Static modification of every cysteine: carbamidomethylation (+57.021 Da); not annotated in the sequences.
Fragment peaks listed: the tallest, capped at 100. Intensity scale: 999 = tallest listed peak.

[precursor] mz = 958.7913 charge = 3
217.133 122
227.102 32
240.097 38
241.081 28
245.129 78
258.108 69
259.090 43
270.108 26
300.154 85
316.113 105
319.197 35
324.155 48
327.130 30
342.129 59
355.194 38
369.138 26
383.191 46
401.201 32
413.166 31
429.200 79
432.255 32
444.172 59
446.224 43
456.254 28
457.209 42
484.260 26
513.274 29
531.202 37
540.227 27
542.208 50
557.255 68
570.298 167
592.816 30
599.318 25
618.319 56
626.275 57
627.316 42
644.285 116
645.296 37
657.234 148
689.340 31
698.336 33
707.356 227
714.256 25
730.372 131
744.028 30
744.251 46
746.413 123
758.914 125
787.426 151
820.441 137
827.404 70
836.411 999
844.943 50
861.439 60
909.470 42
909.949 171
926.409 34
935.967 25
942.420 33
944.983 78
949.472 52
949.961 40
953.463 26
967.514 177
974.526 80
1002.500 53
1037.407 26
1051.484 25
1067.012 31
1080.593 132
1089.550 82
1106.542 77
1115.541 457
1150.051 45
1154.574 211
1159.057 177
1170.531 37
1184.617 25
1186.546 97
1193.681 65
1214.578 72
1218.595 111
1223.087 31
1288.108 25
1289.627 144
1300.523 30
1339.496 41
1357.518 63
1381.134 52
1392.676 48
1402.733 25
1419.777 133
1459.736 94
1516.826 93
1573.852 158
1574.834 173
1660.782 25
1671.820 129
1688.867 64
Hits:
1. IGEEQSPEDAEDGPPELLFIHGGHTAK picked at isotope +1 (prob. 0.90)
Molecular formula: C125H189N33O45
Theoretical neutral mass: 2872.3515 Da
From protein: Histone-binding protein RBBP4 (RBBP4, Q09028)
Residues: 350-376
Organism: Homo sapiens
Order taken from the database: I1-E3, P15-E16, T25-K27
Labelled peaks:
* 227.102 = int PE
* 240.097 = int EQ-H2O
* 241.081 = int EE-H2O
* 258.108 = int EQ
* 259.090 = int EE
* 270.108 = int DGP
* 300.154 = b3
* 316.113 = int GEE
* 319.197 = y3
* 324.155 = int PPE
* 342.129 = int PED
* 401.201 = a4
* 413.166 = int PEDA
* 429.200 = b4
* 444.172 = int GEEQ
* 456.254 = y4
* 484.260 = y9^2
* 513.274 = y5
* 540.227 = b5-NH3
* 542.208 = int PEDAE
* 557.255 = b5
* 570.298 = y6
* 626.275 = b6-H2O
* 644.285 = b6
* 657.234 = int PEDAED
* 689.340 = y7-H2O
* 707.356 = y7
* 758.914 = y14^2
* 787.426 = y15^2
* 820.441 = y8
* 844.943 = y16^2
* 909.470 = y17^2
* 935.967 = y18-H2O^2
* 944.983 = y18^2
* 967.514 = y9
* 1002.500 = y19^2
* 1067.012 = y20^2
* 1080.593 = y10
* 1106.542 = y21-H2O^2
* 1115.541 = y21^2
* 1150.051 = y22-H2O^2
* 1159.057 = y22^2
* 1193.681 = y11
* 1214.578 = y23-NH3^2
* 1223.087 = y23^2
* 1300.523 = b12
* 1357.518 = b13
* 1402.733 = y13-NH3
* 1419.777 = y13
* 1516.826 = y14
* 1573.852 = y15
* 1688.867 = y16
Apparently also in the isolation window: PFPDGLAEDIDKGEVSAR [z=2] - b2 245.129, y4 432.255, b4 457.209, y6 618.319, b6 627.316, y7 746.413, y8 861.439, b9 942.420, y9 974.526, y10 1089.550, b11 1170.531, y11 1218.595, y12 1289.627, y14 1459.736, y16 1671.820

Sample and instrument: The biological source of the sample is Homo sapiens. Sample conditions: run type: fraction series; strain: Hep3B; material: cells; health: hepatocellular carcinoma; method: Q Exactive, data-dependent LC-MS/MS; fraction: fraction 24. Ions fragmented via HCD.